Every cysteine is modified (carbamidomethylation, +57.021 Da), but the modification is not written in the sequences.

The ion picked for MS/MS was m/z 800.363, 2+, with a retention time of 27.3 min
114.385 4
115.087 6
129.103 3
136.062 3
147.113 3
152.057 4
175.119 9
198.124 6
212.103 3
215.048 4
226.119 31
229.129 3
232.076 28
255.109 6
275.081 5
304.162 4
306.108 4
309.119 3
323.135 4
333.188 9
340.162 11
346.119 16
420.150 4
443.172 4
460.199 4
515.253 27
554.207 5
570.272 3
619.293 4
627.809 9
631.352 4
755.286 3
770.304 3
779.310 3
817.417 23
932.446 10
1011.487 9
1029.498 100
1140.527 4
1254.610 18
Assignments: y1 at 175.119 | internal PQ-CO at 198.124 | internal NP at 212.103 | internal PQ at 226.119 | y2-NH3 at 229.129 | b2 at 232.076 | internal CN at 275.081 | y3 at 333.188 | internal NPQ at 340.162 | b3 at 346.119 | b4 at 443.172 | y10++ at 515.253 | b5-NH3 at 554.207 | y11-H2O++ at 570.272 | y12-NH3++ at 619.293 | y12++ at 627.809 | y6 at 631.352 | y8 at 817.417 | y9 at 932.446 | y10-H2O at 1011.487 | y10 at 1029.498 | y11-NH3 at 1140.527 | y12 at 1254.610
Ranking:
* ACNPQPN[+0.9840]GENAISAR, probability 0.99
Mods: deamidation on N7; Calculated mass: 1598.7107 Da; Share of listed intensity explained: 84%; Backbone bonds with an ion: 9 of 14; Source protein: Putative phospholipase B-like 2 (PLBD2, Q8NHP8); Measured neutral mass: 1598.711 Da

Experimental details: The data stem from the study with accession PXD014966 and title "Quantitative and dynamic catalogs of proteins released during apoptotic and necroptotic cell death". Source species: Homo sapiens. Sample details: treatment: vehicle (DMSO); time: 7 h; method: label-free. Proteolysis was carried out with trypsin. Frag. method: HCD.